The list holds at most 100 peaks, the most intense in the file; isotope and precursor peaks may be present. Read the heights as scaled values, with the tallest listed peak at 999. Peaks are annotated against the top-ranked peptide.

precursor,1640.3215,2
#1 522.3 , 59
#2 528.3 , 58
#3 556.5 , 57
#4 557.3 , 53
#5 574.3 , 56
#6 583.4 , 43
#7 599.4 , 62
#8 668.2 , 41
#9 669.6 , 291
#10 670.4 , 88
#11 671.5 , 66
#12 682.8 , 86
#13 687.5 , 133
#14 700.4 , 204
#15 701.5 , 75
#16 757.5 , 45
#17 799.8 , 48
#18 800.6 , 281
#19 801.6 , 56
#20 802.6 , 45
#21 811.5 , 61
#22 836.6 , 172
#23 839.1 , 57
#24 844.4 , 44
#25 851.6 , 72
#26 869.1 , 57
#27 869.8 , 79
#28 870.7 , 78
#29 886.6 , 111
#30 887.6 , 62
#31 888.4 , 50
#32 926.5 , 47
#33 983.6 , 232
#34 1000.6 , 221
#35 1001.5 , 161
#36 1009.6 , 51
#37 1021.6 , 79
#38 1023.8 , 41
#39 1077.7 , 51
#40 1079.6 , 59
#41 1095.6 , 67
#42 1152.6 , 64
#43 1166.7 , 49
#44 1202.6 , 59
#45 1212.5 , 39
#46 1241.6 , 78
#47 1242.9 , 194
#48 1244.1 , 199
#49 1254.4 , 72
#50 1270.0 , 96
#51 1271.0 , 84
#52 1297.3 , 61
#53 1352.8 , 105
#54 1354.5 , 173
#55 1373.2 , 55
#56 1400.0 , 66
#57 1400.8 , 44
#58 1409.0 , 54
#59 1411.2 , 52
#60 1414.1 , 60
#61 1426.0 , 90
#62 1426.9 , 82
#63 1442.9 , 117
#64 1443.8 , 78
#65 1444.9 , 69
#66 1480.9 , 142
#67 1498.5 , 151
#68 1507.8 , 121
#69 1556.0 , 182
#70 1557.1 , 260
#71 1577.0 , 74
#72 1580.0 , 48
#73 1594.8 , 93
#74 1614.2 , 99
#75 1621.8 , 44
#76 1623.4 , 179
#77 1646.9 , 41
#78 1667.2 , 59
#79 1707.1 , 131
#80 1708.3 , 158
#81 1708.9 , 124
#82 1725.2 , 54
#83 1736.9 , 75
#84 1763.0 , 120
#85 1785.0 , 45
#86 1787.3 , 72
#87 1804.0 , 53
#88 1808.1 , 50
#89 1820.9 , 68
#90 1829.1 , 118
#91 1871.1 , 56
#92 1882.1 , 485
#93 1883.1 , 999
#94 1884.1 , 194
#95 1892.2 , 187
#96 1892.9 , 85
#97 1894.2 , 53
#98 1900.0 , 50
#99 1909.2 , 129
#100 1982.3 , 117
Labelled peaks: y18 = 1882.1 | b5-H2O = 669.6 | b6 = 800.6 | y9-NH3 = 983.6 | y9 = 1000.6 | y6 = 700.4 | y14 = 1556.0 | y9 13C = 1001.5 | b17-H2O 13C = 1708.3 | b5 = 687.5 | b17-H2O = 1707.1 | b19 = 1909.2 | y13 = 1442.9 | y8 = 886.6 | y13 13C = 1443.8 | y6 13C = 701.5 | y10-H2O = 1095.6 | b7 = 887.6 | y26(2+) = 1297.3 | b4-H2O = 556.5 | b6 13C = 801.6 | b4 = 574.3 | b15-NH3 = 1580.0 | y17 = 1785.0
Best hit: [Delta:H(2)C(2)]-LFWTLLSPNGGGEPTGALAEEINSVFGSFDK
Confidence: probable
Competing matches: none
Modifications: an acetaldehyde adduct on the N-terminus; Calculated monoisotopic mass: 3278.6136 Da; Mass error: +4.5 ppm; Share of listed intensity explained: 32%; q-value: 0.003; Source protein: Superoxide dismutase [Mn] (sodA, P54375); Organism: Bacillus subtilis; Neutral mass: 3278.628 Da; Order taken from the database: L1-T4, P8-E13, T15-A17, E20-I22, S24-V25, F26-K31

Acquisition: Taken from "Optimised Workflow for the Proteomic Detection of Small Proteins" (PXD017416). The sample was sourced from Bacillus subtilis subsp. subtilis str. 168. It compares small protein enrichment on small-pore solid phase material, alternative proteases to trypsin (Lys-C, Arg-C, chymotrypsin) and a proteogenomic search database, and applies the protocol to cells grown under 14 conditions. Recorded for this sample: strain: 168 trp+; material: cells; extract: trypsin digest; method: LTQ Orbitrap Elite, CID. enzyme=trypsin. Fragmentation method: CID. Fragments were measured at unit resolution, so match them within 0.5 m/z.